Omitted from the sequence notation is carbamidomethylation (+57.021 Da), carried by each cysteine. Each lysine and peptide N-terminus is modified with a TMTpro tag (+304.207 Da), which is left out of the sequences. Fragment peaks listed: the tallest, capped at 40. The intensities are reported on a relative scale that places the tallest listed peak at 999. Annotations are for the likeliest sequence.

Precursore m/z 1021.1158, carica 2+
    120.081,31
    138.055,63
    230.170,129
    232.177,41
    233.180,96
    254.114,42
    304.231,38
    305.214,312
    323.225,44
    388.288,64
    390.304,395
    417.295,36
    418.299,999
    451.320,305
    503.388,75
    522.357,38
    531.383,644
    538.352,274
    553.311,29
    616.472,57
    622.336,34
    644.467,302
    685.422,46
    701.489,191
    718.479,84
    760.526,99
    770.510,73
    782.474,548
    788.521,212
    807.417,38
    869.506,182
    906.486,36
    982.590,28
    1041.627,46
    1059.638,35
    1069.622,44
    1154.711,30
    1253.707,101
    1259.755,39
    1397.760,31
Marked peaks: F immonium (120.081), tag ion (305.214), a1 (390.304), b1 (418.299), y1 (451.320), a2 (503.388), b2 (531.383), y2 (538.352), a3 (616.472), b3 (644.467), y3 (685.422), b4 (701.489), a5 (760.526), b5-H2O (770.510), y4 (782.474), b5 (788.521), y5 (869.506), y6 (982.590), b8-H2O (1041.627), b8 (1059.638), y7 (1069.622), b9-H2O (1154.711), y9 (1253.707), b10 (1259.755), y11 (1397.760)
Suggested sequence: LLLGSPSSLSPFSK, confident, 99%
PTMs: only the fixed ones
Calculated mass: 2040.2116 Da
Error: +2.7 ppm
Backbone bonds with an ion: 12 of 13
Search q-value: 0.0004
Protein's organism: Mus musculus
Neutral mass: 2040.217 Da

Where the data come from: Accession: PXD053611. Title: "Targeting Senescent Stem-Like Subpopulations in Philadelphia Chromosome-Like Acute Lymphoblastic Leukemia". The sample was sourced from Mus musculus. The protease used was trypsin. These are HCD spectra acquired on Q Exactive HF.